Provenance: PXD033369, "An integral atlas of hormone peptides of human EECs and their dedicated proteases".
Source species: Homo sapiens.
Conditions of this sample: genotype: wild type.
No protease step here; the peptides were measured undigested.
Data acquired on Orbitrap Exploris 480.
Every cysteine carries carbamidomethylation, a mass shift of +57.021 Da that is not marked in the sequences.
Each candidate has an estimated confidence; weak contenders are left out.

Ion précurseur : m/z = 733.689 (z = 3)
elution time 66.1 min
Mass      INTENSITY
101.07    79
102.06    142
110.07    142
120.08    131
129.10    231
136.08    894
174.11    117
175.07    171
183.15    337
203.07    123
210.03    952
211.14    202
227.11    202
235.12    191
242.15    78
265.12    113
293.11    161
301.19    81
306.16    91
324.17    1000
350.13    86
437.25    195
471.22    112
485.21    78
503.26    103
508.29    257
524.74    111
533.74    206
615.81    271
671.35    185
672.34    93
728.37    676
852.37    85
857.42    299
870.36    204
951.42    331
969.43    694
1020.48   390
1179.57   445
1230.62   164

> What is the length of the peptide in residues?
21 amino acid residues.

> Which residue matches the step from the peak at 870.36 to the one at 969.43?
The gap comes to 99.07. The residue that fits is valine (V), residue mass 99.07.

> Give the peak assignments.
imm E 102.06, imm H 110.07, imm Y 136.08, a2+ 175.07, internal PI-CO 183.15, b2+ 203.07, internal PI 211.14, y2+ 227.11, internal PH 235.12, internal YE-CO 265.12, internal YE 293.11, y3-H2O+ 306.16, y3+ 324.17, internal YEG 350.13, y4+ 437.25, b10++ 485.21, y5+ 508.29, b11-H2O++ 524.74, b11++ 533.74, y11++ 615.81, y6+ 671.35, y7+ 728.37, y8+ 857.42, b9+ 870.36, b10-H2O+ 951.42, b10+ 969.43, y9+ 1020.48, b12+ 1179.57, y11+ 1230.62

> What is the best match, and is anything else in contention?
DSGDGVTHTVPIYEGYALPHA - strong, 90%

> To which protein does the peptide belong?
Actin, cytoplasmic 2 (ACTG1, P63261), residues 154 to 174; the same sequence is also encoded elsewhere (other genes: 1).

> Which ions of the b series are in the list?
b2, b9, b10, b11 and b12.

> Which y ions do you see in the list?
y2, y3, y4, y5, y6, y7, y8, y9 and y11.

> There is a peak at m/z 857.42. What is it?
The annotation at m/z 857.42 is y8+, which stands for the last 8 residues (EGYALPHA), charge 1+.